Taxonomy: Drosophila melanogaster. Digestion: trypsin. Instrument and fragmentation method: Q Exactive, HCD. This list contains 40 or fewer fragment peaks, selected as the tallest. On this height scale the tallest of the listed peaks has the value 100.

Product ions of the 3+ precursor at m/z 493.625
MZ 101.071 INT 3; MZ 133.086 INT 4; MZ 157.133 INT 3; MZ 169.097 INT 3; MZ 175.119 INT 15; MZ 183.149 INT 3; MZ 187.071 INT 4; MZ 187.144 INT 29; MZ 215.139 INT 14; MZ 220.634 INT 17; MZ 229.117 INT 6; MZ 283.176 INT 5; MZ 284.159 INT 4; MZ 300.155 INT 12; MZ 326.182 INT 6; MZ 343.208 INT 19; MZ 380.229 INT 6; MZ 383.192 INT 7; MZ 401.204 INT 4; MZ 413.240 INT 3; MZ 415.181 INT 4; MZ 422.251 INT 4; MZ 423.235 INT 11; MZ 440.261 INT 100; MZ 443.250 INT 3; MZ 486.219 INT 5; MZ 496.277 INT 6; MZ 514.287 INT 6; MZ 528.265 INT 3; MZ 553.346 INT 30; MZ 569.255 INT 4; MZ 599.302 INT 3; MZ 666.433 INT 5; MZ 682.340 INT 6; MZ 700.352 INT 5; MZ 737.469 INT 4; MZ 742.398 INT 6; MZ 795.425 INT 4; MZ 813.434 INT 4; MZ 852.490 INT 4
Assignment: TLIDALDAILPPAR
Estimated confidence: 99%
Calculated monoisotopic mass: 1477.8504 Da
Matched intensity: 83%
Cleavages seen: 10 of 13
Source protein: Elongation factor 1-alpha 1 (eEF1alpha1, P08736)
Protein's organism: Drosophila melanogaster
Precursor neutral mass: 1477.853 Da
Annotated peaks: int(PA) at 169.097 | y1 at 175.119 | int(DA) at 187.071 | a2 at 187.144 | b2 at 215.139 | y4^2+ at 220.634 | int(ID) at 229.117 | int(IDA) at 300.155 | y3-NH3 at 326.182 | y3 at 343.208 | int(LIDA) at 413.240 | int(DALD) at 415.181 | y4-H2O at 422.251 | y4-NH3 at 423.235 | y4 at 440.261 | b4 at 443.250 | b5-H2O at 496.277 | b5 at 514.287 | y5 at 553.346 | y6 at 666.433 | y7 at 737.469 | b7 at 742.398 | b8-H2O at 795.425 | b8 at 813.434 | y8 at 852.490